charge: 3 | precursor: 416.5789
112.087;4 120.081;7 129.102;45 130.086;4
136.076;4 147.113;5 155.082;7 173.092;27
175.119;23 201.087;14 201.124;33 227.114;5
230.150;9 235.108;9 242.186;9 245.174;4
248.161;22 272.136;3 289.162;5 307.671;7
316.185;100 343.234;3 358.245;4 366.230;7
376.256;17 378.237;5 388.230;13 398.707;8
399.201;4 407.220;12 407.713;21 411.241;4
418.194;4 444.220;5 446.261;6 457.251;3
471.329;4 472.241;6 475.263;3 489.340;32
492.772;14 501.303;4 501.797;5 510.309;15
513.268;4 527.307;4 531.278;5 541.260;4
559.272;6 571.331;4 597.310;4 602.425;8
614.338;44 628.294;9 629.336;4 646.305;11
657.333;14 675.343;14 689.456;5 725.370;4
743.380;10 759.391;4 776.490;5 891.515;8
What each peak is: 147.113 = y1; 248.161 = y2; 376.256 = y3; 489.340 = y4; 245.174 = y4(2+); 602.425 = y5; 689.456 = y6; 776.490 = y7; 891.515 = y8; 446.261 = y8(2+); 510.309 = y9(2+); 378.237 = y10(3+); 472.241 = b4; 559.272 = b5; 646.305 = b6; 759.391 = b7; 129.102 = y1-H2O; 130.086 = y1-NH3; 230.150 = y2-H2O; 358.245 = y3-H2O; 471.329 = y4-H2O; 501.303 = y9-H2O(2+); 501.797 = y9-NH3(2+); 541.260 = b5-H2O; 628.294 = b6-H2O; 201.124 = a2; 531.278 = a5; 343.234 = internal LKT; 418.194 = internal KDSS
Best hit: DLKDSSLLKTK
Posterior probability: 99%
Molecular formula: C54H98N14O19; Matched intensity: 41%; Backbone bonds with an ion: 10 of 10; Protein match: La-related protein 7 (LARP7, Q4G0J3); Location: 346-356

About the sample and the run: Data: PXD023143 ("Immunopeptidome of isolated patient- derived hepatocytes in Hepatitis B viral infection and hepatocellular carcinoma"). Species sampled: Homo sapiens. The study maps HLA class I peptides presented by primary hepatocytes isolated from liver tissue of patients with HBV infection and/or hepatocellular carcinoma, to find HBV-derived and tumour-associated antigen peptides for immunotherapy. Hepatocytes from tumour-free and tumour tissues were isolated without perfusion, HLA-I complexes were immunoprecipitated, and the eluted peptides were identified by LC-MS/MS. Sample details: extract: HLA-I bound peptides (immunoprecipitation). Digestion: none; peptides measured without protease treatment. Spectra were recorded on Orbitrap Fusion Lumos using HCD fragmentation.